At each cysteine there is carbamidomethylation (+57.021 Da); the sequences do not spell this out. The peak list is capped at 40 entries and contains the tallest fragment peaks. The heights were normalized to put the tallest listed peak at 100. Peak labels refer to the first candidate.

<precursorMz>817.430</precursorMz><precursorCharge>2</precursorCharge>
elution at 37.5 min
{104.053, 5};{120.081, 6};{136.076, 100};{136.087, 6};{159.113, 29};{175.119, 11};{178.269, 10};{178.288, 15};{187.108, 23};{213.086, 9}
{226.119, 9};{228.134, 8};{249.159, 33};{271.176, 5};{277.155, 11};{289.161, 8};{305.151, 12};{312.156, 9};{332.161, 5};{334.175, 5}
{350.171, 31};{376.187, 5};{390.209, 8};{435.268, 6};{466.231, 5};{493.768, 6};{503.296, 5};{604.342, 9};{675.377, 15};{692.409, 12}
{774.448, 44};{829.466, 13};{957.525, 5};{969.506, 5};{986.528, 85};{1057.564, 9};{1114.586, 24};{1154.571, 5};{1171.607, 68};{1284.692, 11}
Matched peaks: 175.119 is y1 +R, 289.161 is y3 +GG, 390.209 is y4 +T, 503.296 is y5 +L, 604.342 is y6 +T, 675.377 is y7 +A, 774.448 is y8 +V, 986.528 is y10 +PD, 493.768 is y10^2, 1057.564 is y11 +A, 1114.586 is y12 +G, 1171.607 is y13 +G, 1284.692 is y14 +I, 187.108 is b2 +SV, 350.171 is b3 +Y, 969.506 is y10-NH3, 1154.571 is y13-NH3, 332.161 is b3-H2O, 159.113 is a2, 213.086 is PD internal, 226.119 is GAP internal, 228.134 is IGG internal, 249.159 is YI-CO internal, 277.155 is YI internal, 312.156 is PDV internal, 334.175 is YIG internal, 136.076 is Imm-Y
Ranking:
#1 SVYIGGAPDVATLTGGR, probability 99%
Modifications: none
Share of listed intensity explained: 85%
Species: Homo sapiens
Observed mass: 1632.845 Da
Termini: one end was not made by the enzyme
Residues the ladder does not order: S1-V2, P8-D9

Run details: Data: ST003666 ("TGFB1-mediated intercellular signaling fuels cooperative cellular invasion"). Species sampled: Homo sapiens. Conditions of this sample: material: conditioned medium; strain: follower subpopulation. Protein cleavage by trypsin. Spectra were acquired by HCD fragmentation; the instrument was Thermo Orbitrap Fusion Lumos Tribrid.